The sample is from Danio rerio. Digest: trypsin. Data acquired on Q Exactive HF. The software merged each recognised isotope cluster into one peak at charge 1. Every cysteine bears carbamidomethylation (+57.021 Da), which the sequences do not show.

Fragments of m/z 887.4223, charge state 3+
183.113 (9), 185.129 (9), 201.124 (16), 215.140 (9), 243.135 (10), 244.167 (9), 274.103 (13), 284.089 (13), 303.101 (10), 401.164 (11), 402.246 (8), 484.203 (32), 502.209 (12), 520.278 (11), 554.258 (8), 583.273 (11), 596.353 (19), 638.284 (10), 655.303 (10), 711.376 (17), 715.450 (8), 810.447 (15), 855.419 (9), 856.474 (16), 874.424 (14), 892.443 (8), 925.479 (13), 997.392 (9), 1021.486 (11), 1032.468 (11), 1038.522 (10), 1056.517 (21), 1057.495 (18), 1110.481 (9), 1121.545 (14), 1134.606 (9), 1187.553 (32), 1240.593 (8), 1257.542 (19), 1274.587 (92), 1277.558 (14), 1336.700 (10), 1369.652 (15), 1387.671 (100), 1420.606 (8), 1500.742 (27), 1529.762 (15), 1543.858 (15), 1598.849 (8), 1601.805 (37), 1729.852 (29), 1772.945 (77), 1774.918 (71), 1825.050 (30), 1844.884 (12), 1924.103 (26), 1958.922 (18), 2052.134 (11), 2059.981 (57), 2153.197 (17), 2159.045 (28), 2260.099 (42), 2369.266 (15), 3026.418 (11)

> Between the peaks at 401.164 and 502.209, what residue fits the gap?
The gap comes to 101.045. The residue that fits is threonine (T), residue mass 101.048.

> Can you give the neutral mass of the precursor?
A neutral mass of 2659.245 Da follows from (m/z − 1.00728) × 3.

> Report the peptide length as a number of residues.
The peptide has 25 residues.

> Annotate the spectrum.
1387.671 y12, 1274.587 y11, 2059.981 y19, 2260.099 y21, 1601.805 y14, 1187.553 y10, 484.203 b5-18, 1729.852 y16, 2159.045 y20, 1500.742 y13, 1056.517 y9, 596.353 y5, 1257.542 y11-17, 1958.922 y18, 711.376 y6, 201.124 y2-17, 1369.652 b14-17, 810.447 y7, 1121.545 y21-18^2+, 925.479 y8, 284.089 b3-18, 274.103 a3, 1844.884 y17, 502.209 b5, 583.273 b6-18, 401.164 b4, 1021.486 y19-18^2+, 215.140 internal-TI, 185.129 internal-IA

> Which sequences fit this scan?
{"DGEVTVTNDGATILSMMDVDHQIAK": "confident, 99%"}

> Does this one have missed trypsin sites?
No.

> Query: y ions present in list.
y5, y6, y7, y8, y9, y10, y11, y12, y13, y14, y16, y17, y18, y19, y20 and y21.

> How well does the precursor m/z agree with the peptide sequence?
Taking 887.4229 as the calculated m/z, the error equals -0.7 ppm.

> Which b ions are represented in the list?
b4 and b5.